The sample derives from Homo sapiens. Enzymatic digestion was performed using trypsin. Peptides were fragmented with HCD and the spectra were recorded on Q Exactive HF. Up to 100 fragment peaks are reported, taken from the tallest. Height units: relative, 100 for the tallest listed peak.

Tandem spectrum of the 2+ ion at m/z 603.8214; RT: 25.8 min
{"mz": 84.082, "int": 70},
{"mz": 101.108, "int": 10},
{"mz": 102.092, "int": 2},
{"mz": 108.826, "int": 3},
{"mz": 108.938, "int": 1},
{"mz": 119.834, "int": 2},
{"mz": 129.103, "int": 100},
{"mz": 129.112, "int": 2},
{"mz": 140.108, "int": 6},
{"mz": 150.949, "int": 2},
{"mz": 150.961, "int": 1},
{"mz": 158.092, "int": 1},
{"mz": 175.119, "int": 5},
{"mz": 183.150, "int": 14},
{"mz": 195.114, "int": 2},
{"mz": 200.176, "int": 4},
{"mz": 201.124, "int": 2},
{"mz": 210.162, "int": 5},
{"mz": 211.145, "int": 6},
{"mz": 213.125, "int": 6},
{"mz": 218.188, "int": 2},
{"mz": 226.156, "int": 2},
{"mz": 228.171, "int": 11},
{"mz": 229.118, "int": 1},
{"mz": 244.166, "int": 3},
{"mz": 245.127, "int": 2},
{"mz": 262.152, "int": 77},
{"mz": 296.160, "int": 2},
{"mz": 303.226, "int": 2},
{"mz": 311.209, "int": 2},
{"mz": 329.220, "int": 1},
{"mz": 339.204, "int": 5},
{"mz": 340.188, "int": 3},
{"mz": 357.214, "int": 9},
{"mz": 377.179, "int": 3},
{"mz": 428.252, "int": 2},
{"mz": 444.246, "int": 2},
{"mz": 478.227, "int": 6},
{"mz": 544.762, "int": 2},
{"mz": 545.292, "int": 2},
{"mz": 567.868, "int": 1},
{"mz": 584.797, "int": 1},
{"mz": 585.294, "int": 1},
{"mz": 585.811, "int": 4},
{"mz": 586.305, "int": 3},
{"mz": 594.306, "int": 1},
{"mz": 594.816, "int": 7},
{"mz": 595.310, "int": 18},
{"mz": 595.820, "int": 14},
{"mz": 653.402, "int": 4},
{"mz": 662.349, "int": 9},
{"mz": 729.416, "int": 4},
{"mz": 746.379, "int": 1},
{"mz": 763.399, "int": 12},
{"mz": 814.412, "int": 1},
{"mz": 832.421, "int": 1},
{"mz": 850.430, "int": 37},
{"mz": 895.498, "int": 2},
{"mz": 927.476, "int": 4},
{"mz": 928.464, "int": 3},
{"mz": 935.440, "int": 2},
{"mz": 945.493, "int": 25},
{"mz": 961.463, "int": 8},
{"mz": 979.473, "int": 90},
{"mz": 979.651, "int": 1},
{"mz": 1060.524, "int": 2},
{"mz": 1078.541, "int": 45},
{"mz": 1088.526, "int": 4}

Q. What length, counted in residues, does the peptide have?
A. 10 residues long.

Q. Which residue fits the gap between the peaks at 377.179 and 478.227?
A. The gap equals 101.048 and corresponds to threonine (T), which has a residue mass of 101.048.

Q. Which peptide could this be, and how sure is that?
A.
  KVESTK[+56.0262]TDSR (90%)

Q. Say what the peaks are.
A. K-NH3 immonium 84.082 | a1 101.108 | R immonium 129.112 | y1-NH3 158.092 | y1 175.119 | a2 200.176 | int(VE-CO) 201.124 | b2-H2O 210.162 | b2-NH3 211.145 | b2 228.171 | int(VE) 229.118 | y2-NH3 245.127 | y2 262.152 | a3 329.220 | b3-H2O 339.204 | b3-NH3 340.188 | b3 357.214 | y3 377.179 | b4 444.246 | y4 478.227 | b5 545.292 | p-H2O 2+ 594.816 | p-NH3 2+ 595.310 | y5 662.349 | b6 729.416 | y6 763.399 | y7-H2O 832.421 | y7 850.430 | b8-H2O 927.476 | b8-NH3 928.464 | b8 945.493 | y8-H2O 961.463 | y8 979.473 | y9-H2O 1060.524 | y9 1078.541